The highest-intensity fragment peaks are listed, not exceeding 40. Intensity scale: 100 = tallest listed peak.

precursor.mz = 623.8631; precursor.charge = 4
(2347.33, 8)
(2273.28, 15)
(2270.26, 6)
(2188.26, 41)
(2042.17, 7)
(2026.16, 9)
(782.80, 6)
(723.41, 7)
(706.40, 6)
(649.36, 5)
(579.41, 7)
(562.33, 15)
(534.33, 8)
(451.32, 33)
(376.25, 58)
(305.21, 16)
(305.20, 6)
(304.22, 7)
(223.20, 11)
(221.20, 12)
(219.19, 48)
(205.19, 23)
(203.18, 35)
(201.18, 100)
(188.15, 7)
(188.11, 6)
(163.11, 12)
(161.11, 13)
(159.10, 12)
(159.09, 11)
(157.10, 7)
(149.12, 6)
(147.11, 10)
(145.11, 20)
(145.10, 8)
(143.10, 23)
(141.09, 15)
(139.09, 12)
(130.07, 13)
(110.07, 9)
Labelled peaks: 451.32 y1 +K[iTRAQ8plex], 376.25 b1 +[iTRAQ8plex]-A, 562.33 b2 +W, 649.36 b3 +S, 2042.17 b10, 534.33 a2, 305.21 intact tag
Suggested sequence: [iTRAQ8plex]-AWSGK[iTRAQ8plex]EENVK[iTRAQ8plex]K[iTRAQ8plex]
Probability correct: 99%
Mods: an iTRAQ 8-plex tag on the N-terminus, an iTRAQ 8-plex tag on K5, an iTRAQ 8-plex tag on K10 and an iTRAQ 8-plex tag on K11; Molecular formula: C84[13C]28H186N28[15N]4O30; Calculated monoisotopic mass: 2491.4833 Da; Mass error: -24.1 ppm; Matched intensity: 21%; Cleavages seen: 4 of 10; Order not fixed by the main ion series: G4-K10

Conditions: The sample analysed here came from Arachis hypogaea. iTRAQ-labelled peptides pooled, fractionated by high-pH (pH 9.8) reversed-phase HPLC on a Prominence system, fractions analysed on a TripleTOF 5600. Recorded for this sample: run type: fraction series; material: shell; extract: high-pH reversed-phase peptide fraction; itraq channels: mixed treatment conditions. The proteins were cleaved with trypsin. MS/MS acquired on TripleTOF 5600.